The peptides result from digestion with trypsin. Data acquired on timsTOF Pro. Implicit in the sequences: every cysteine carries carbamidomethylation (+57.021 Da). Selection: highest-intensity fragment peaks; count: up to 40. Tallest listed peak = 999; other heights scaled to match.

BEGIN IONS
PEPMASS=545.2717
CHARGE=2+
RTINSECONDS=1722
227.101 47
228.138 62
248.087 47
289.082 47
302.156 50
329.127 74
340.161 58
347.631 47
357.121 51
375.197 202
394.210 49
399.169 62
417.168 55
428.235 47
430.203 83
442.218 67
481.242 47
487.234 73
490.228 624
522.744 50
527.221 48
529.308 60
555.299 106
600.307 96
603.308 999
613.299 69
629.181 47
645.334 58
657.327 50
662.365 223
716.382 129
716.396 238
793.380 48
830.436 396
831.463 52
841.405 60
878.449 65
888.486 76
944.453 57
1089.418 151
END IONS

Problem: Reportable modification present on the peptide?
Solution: No, none to report.

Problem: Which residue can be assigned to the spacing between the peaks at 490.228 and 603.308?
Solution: Difference 113.080, in line with leucine or isoleucine (L/I) (residue mass 113.084).

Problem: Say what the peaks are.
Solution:
- 302.156: y5²⁺
- 357.121: b4-NH3
- 375.197: y3
- 481.242: y8²⁺
- 487.234: b5
- 490.228: y4
- 600.307: b6
- 603.308: y5
- 716.396: y6
- 830.436: y7
- 944.453: y8-NH3

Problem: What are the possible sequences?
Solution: GAMNLIDAER
Chance of being right: 0.99

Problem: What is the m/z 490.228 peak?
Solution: m/z 490.228 corresponds to y4, i.e. the last 4 residues (DAER), charge 1+.

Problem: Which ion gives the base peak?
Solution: The peak at m/z 603.308 is assigned to y5, which represents the last 5 residues (IDAER), charge 1+.

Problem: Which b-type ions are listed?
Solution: b5 and b6.

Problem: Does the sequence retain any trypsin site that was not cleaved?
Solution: None present.